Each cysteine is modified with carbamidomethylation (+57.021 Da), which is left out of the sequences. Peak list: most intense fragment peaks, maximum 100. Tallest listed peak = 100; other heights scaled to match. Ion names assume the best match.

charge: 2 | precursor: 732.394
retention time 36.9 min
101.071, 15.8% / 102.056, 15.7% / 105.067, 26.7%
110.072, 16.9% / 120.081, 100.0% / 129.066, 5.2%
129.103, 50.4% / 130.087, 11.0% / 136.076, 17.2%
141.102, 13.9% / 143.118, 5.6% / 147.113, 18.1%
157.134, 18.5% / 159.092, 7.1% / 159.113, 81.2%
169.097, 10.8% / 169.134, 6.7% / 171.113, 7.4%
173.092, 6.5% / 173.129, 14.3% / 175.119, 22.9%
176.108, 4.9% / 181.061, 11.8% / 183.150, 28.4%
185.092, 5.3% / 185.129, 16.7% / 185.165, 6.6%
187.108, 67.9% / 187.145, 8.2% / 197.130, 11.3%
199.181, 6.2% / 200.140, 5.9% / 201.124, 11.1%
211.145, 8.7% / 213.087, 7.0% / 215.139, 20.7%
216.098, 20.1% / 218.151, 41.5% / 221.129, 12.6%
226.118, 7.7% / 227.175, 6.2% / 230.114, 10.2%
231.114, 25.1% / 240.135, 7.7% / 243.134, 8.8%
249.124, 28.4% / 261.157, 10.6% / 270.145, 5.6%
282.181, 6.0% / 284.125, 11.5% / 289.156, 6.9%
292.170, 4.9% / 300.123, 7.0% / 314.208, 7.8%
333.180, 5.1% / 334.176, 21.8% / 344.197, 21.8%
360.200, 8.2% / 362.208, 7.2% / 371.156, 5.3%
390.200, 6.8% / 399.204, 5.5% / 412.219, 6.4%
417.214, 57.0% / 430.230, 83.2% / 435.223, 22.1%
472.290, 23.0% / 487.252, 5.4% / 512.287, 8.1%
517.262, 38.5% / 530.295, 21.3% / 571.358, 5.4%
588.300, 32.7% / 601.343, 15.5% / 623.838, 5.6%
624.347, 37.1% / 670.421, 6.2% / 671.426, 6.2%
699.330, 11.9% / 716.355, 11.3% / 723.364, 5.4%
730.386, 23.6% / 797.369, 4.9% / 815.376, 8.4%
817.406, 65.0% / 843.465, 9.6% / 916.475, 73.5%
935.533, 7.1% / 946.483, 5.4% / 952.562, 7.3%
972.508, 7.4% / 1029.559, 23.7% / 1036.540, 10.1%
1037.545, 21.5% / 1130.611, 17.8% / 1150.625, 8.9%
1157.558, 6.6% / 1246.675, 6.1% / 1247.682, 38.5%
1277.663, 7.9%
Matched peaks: 101.071 [imm. Q]; 120.081 [imm. F]; 129.103 [y1-H2O]; 130.087 [y1-NH3]; 147.113 [y1]; 159.113 [a2]; 169.097 [b2-H2O]; 185.092 [int(SP)]; 187.108 [b2]; 187.145 [int(TI-CO)]; 197.130 [int(TI-H2O)]; 200.140 [y2-H2O]; 201.124 [y2-NH3]; 213.087 [int(PD)]; 215.139 [int(TI)]; 218.151 [y2]; 221.129 [int(FT-CO)]; 230.114 [int(TQ)]; 231.114 [int(FT-H2O)]; 249.124 [int(FT)]; 284.125 [int(PDA)]; 314.208 [int(TIV)]; 333.180 [y3]; 334.176 [b3]; 344.197 [int(FTI-H2O)]; 362.208 [int(FTI)]; 371.156 [int(ASPD)]; 412.219 [y4-H2O]; 417.214 [b4-H2O]; 430.230 [y4]; 435.223 [b4]; 517.262 [y5]; 530.295 [b5-H2O]; 588.300 [y6]; 699.330 [y7-NH3]; 716.355 [y7]; 817.406 [y8]; 916.475 [y9]; 1029.559 [y10]; 1130.611 [y11]
Top candidate: SVFTIVTQASPDAK (99%)
Modifications: none; Formula: C65H106N16O22; Calculated monoisotopic mass: 1462.7668 Da; Cleavages seen: 12 of 13; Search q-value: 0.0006; Precursor neutral mass: 1462.773 Da

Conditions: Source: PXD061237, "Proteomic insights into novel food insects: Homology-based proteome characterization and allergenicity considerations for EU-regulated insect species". Six edible insect species were profiled by nanoflow LC-MS/MS to build homology-based protein databases and detect allergens. The design compares species rather than treatments. Sample conditions: material: dried whole insect powder. Digest: trypsin. The mass spectrometer used for acquisition was Q Exactive HF.